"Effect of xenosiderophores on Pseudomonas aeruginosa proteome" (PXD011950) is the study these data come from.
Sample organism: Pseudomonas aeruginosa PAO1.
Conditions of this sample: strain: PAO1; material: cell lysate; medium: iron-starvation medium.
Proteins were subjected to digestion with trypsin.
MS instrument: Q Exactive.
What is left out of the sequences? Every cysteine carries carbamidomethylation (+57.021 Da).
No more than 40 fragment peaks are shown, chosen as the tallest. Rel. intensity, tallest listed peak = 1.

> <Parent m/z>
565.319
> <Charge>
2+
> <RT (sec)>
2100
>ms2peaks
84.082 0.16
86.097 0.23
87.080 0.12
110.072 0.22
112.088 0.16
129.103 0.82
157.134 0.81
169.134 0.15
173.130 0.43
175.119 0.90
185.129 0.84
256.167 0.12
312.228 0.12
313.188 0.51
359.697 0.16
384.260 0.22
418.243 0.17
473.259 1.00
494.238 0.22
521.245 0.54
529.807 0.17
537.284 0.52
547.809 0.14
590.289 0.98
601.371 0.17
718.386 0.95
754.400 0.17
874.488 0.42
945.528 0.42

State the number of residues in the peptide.
It has 12 residues.

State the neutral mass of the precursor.
Take the m/z, subtract 1.00728, multiply what remains by 2, and you get 1128.623 Da.

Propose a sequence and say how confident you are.
ALAGVKGDATAR - 0.99

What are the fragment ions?
* 473.259 = y10++
* 590.289 = y6
* 718.386 = y7
* 175.119 = y1
* 185.129 = b2
* 157.134 = a2
* 313.188 = b4
* 874.488 = y9
* 945.528 = y10
* 86.097 = L/I immonium
* 418.243 = y4
* 529.807 = y11++
* 84.082 = K-NH3 immonium
* 359.697 = y7++
* 112.088 = R-NH3 immonium
* 256.167 = b3

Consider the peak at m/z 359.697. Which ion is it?
The signal at m/z 359.697 corresponds to y7++, namely the last 7 residues (KGDATAR), charge 2+.

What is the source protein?
Probable septum site-determining protein MinC (minC, Q9HYZ7), residues 205 to 216.

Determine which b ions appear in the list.
b2, b3 and b4.

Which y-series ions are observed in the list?
y1, y4, y6, y7, y9, y10 and y11.